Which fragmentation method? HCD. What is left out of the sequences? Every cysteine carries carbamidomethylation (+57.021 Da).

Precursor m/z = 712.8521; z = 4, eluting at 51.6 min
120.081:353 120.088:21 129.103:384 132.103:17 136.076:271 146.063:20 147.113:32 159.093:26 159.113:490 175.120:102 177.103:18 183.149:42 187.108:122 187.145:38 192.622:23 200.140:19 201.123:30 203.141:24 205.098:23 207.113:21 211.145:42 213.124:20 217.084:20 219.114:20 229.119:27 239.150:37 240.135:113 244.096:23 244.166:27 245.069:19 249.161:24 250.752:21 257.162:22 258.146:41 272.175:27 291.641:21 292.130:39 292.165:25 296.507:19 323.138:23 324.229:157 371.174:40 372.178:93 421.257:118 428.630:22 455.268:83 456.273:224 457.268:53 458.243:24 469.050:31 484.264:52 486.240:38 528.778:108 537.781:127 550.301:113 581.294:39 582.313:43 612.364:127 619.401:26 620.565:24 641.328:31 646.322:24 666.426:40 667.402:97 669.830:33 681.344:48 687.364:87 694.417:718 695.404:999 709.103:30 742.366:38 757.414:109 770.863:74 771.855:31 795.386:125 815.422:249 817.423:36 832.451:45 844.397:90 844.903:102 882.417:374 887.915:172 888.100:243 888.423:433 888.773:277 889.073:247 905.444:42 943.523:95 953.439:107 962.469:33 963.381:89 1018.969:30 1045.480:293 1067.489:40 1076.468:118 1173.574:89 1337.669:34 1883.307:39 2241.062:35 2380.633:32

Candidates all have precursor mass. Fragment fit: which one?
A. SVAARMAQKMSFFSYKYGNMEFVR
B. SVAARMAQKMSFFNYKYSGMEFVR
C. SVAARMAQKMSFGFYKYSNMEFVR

Answer: C, SVAARMAQKMSFGFYKYSNMEFVR. Matched b and y fragment ions: 17 for A, 16 for B and 21 for C.

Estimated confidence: firm, 99%
Assignments: y1 (175.120), y3 (421.257), y4 (550.301), y5 (681.344), y6 (795.386), y7 (882.417), y8 (1045.480), y9 (1173.574), y11^2+ (742.366), y12^2+ (770.863), y13^2+ (844.397), y14^2+ (887.915), y15^2+ (953.439), y22^3+ (888.100), b2 (187.108), b3 (258.146), b7 (687.364), b8 (815.422), b9 (943.523), b10^2+ (537.781), b11^2+ (581.294), y2-NH3 (257.162), b3-H2O (240.135), b10-H2O^2+ (528.778), b12-NH3^2+ (646.322), a2 (159.113), internal-FG-CO (177.103), internal-FG (205.098), internal-SFG (292.130), internal-YK (292.165), imm. F (120.081), imm. Y (136.076), y13^2+ isotope (844.903)